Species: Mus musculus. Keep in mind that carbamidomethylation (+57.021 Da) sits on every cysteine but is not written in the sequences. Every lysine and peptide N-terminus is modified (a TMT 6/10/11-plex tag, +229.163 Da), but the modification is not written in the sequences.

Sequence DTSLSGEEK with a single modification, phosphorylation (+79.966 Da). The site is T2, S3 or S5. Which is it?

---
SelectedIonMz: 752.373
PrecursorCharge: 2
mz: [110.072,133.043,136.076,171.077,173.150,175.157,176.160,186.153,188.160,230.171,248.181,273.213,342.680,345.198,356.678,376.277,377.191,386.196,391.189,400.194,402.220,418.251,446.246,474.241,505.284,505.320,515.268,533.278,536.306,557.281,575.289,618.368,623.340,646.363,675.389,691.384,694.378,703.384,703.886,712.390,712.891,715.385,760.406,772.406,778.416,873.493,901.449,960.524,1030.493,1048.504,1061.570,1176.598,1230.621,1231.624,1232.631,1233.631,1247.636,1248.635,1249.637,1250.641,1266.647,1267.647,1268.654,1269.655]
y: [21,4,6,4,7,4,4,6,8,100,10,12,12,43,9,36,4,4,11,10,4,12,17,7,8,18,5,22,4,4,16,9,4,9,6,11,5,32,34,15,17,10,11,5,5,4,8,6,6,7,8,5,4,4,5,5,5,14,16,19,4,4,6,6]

The ions b3 at 533.278 and b4 at 646.363 fit S5 and not S3. The observation of b3 at 533.278 and b4 at 646.363 is consistent with S5 and inconsistent with T2. Modified at S5: DTSLS[+79.9663]GEEK.

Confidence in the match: 0.98
Ions assigned: [(376.277, "y1"), (505.320, "y2"), (691.384, "y4"), (345.198, "b1"), (446.246, "b2"), (533.278, "b3"), (646.363, "b4"), (760.406, "y5-H3PO4"), (873.493, "y6-H3PO4"), (960.524, "y7-H3PO4"), (1061.570, "y8-H3PO4"), (515.268, "b3-H2O"), (715.385, "b5-H3PO4"), (772.406, "b6-H3PO4"), (901.449, "b7-H3PO4"), (1030.493, "b8-H3PO4"), (418.251, "a2"), (505.284, "a3"), (618.368, "a4"), (703.384, "prec-H3PO4^2"), (230.171, "tag ion"), (703.886, "prec-H3PO4^2+i")]